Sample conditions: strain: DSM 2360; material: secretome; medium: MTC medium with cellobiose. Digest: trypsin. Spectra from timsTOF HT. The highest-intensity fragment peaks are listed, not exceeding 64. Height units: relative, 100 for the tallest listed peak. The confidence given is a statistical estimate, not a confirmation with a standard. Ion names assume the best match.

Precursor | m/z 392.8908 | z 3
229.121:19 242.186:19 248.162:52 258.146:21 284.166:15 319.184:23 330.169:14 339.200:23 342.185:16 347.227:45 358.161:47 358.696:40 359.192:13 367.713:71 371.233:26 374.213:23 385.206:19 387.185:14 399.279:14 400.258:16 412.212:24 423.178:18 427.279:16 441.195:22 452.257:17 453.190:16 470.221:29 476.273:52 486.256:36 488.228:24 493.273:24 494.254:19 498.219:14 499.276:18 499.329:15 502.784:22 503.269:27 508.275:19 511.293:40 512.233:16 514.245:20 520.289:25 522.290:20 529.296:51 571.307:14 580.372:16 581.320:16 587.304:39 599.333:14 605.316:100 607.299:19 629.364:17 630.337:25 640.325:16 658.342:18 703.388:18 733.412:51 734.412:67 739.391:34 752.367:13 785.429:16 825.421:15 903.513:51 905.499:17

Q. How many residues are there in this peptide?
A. 11 residues long.

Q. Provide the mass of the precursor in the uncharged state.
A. The calculation (m/z − 1.00728) × 3 returns 1175.651 Da.

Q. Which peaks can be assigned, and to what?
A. 605.316 y5; 248.162 y2; 476.273 y4; 903.513 y8; 733.412 y6; 529.296 y10-H2O++; 358.161 int EEV; 347.227 y3; 358.696 y6-NH3++; 587.304 y5-H2O; 486.256 int KEEV; 502.784 y9++; 452.257 y8++; 400.258 int TGLK; 342.185 b7-H2O++; 330.169 int EVT; 387.185 int KEE

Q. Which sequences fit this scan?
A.
  TATGLKEEVTK (90%)

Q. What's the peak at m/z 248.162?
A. m/z: 248.162 | Ion: y2 | Description: the last 2 residues (TK), charge 1+

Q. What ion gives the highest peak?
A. It is y5 at m/z 605.316: the last 5 residues (EEVTK), charge 1+.